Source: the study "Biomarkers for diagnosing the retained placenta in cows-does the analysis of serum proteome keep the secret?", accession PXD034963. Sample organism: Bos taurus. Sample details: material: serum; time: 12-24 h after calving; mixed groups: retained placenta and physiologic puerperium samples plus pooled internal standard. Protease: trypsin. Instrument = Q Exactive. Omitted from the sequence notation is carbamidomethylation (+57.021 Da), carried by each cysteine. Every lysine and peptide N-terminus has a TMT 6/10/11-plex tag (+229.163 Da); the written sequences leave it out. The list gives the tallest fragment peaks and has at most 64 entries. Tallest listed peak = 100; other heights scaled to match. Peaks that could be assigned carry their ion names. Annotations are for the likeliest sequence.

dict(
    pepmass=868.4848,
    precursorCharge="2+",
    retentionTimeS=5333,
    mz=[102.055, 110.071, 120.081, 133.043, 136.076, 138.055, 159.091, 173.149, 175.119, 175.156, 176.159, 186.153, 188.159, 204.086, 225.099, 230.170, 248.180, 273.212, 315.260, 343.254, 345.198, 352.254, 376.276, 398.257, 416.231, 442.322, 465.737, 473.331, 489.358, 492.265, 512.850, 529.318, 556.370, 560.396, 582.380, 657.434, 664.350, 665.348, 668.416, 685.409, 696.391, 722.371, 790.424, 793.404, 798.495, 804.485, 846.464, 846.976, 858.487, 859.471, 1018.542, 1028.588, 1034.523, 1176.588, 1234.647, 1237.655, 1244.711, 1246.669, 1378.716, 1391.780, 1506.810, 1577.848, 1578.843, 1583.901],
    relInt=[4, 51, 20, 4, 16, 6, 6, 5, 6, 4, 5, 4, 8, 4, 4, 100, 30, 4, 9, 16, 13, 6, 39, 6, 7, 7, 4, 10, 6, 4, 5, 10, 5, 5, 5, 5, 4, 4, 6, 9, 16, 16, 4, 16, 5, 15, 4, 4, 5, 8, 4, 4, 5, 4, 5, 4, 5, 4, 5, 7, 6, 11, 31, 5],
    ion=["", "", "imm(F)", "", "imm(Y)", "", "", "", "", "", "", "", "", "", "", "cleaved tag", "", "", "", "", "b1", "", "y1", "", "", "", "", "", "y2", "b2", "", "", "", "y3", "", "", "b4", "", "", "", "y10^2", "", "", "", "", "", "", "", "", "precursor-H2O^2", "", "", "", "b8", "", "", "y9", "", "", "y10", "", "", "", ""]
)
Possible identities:
1. DFATVYVEAIK with a sodium ion in place of a proton (+21.982 Da) (unlocalised) - high
From protein: Apolipoprotein A-I (APOA1, P15497)
Protein positions: 36-46
Organism: Bos taurus
Neutral mass: 1734.955 Da